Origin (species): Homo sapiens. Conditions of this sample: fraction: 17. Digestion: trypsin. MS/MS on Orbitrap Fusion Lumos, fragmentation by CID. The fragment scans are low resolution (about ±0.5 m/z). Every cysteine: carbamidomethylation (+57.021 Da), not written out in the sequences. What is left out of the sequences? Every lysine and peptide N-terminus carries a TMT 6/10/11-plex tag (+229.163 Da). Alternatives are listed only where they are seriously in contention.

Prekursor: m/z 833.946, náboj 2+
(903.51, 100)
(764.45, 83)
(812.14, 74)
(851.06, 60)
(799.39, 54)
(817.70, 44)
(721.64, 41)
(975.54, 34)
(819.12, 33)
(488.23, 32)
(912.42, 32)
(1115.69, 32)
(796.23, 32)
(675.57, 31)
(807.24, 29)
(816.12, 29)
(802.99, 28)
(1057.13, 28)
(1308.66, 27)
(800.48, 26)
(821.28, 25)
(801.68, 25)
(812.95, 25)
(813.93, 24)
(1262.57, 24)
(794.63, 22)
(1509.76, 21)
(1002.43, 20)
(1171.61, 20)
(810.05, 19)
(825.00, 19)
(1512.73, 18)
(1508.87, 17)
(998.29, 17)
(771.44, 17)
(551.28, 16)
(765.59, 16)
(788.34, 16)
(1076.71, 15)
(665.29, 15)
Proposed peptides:
#1 ETQSLDVIFTER, 0.99
Mods: only the fixed ones
Chemical formula: C70[13C]4H120N17[15N]O25
Monoisotopic mass: 1665.8777 Da
Matched intensity: 35%
Backbone bonds with an ion: 7 of 11
Protein match: Intraflagellar transport protein 74 homolog (IFT74, Q96LB3)
Organism: Homo sapiens
Identified fragments:
y5 665.29
b4 675.57
y6 764.45
y6 M+1 765.59
b5-NH3 771.44
b5 788.34
prec-H2O++ 825.00
b6 903.51
y8-NH3 975.54
b7 1002.43
b8 1115.69
b9 1262.57
y11 1308.66